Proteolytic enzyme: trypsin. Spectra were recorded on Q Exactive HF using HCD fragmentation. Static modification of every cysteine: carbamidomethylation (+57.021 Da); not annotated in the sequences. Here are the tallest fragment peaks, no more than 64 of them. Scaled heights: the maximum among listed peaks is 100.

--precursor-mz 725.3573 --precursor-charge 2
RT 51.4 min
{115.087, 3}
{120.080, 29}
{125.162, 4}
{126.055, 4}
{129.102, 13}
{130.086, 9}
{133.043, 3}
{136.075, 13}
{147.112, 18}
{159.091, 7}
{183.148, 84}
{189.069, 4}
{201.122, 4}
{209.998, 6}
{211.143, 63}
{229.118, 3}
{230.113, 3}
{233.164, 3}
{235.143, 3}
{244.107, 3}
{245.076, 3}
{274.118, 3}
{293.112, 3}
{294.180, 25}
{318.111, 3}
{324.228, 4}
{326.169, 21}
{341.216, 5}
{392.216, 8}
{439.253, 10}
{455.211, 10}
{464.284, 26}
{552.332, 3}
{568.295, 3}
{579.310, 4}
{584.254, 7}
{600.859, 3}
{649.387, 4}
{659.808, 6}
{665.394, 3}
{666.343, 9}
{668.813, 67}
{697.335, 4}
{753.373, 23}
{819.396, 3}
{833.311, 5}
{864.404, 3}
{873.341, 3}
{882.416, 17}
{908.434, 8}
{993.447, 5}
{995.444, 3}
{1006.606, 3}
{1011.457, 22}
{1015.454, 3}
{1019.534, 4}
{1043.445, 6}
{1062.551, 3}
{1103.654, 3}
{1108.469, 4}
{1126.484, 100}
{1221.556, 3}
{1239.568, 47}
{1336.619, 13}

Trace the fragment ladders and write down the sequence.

With m/z 725.3573 and charge 2+, the precursor has a neutral mass of 1448.700 Da.

The y ladder begins at 19.018 (water plus a proton) and is read from the C-terminus:
y1 147.112: +128.094 = K
y2 294.180: +147.068 = F
y4 464.284: +170.104 = tentatively A + V, or G + L/I, order unknown
y5 579.310: +115.026 = D
y6 666.343: +87.033 = S
y7 753.373: +87.030 = S
y8 882.416: +129.043 = E
y9 1011.457: +129.041 = E
y10 1126.484: +115.027 = D
y11 1239.568: +113.084 = L/I
y12 1336.619: +97.051 = P
How far from the last y ion to MH+? 113.09 = L/I

The b-ion series, read from the N-terminus, with a start of 1.007 (one proton):
b2 211.143: +210.136 = tentatively L/I + P, order unknown
b3 324.228: +113.085 = L/I
b4 439.253: +115.025 = D
b5 568.295: +129.042 = E
b6 697.335: +129.040 = E
b(n) 1043.445: +346.110 = tentatively C(+57.02) + W, order unknown
From the last b ion to the whole peptide (MH+ - H2O): 388.25 = residues not identified by this step

The complement of y 464.284 lies 57.01 from b 1043.445: G
The complement of y 294.180 lies 113.09 from b 1043.445: L/I

Assigned peptide LPIDEESSDGLFK, theoretical mass 1448.703 Da. These steps cannot tell L from I.

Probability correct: 99%
Fragment assignments:
ion	m/z
y1	147.112
y2	294.180
y4	464.284
y5	579.310
y6	666.343
y7	753.373
y8	882.416
y9	1011.457
y10	1126.484
y11	1239.568
y12	1336.619
y12++	668.813
b2	211.143
b3	324.228
b4	439.253
b5	568.295
b6	697.335
b10	1043.445
y1-H2O	129.102
y1-NH3	130.086
y8-H2O	864.404
y9-H2O	993.447
y10-H2O	1108.469
y11-H2O	1221.556
y12-H2O++	659.808
a2	183.148
a10	1015.454
int. ID-CO	201.122
int. ID	229.118
int. DE	245.076
int. PID	326.169
int. PIDE	455.211
int. PIDEE	584.254
imm(F)	120.080